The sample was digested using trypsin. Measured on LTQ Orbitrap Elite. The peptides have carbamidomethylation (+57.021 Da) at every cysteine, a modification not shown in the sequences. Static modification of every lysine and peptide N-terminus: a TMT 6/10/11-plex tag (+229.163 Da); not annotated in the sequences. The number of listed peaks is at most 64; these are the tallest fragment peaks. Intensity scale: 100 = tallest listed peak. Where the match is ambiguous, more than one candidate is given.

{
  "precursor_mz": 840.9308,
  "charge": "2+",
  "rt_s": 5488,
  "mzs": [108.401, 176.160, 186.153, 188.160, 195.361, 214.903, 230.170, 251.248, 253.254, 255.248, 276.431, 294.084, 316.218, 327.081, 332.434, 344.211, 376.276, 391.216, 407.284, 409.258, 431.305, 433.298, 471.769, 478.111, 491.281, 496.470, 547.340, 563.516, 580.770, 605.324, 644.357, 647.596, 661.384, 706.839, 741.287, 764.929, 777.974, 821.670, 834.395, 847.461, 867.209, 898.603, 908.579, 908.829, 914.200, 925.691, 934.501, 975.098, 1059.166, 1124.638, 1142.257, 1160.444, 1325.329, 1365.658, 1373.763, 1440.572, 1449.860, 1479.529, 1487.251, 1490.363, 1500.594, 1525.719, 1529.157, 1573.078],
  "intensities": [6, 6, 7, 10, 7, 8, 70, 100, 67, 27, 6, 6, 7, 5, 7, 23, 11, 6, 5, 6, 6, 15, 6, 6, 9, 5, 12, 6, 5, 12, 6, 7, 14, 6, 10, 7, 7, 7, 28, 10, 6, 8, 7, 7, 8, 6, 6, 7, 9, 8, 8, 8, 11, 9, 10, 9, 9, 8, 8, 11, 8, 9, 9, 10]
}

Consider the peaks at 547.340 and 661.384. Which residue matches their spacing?
That is a gap of 114.044, so it matches asparagine (N) (residue mass 114.043).

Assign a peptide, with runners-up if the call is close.
NFNNDWNNGK
Probability correct: 99%

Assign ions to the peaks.
230.17 = tag ion, 316.22 = a1, 344.21 = b1, 376.28 = y1, 433.30 = y2, 491.28 = b2, 547.34 = y3, 605.32 = b3, 644.36 = y4-NH3, 661.38 = y4, 834.40 = b5, 847.46 = y5

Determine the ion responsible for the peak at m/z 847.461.
The peak at m/z 847.461 is y5: the last 5 residues (WNNGK), charge 1+.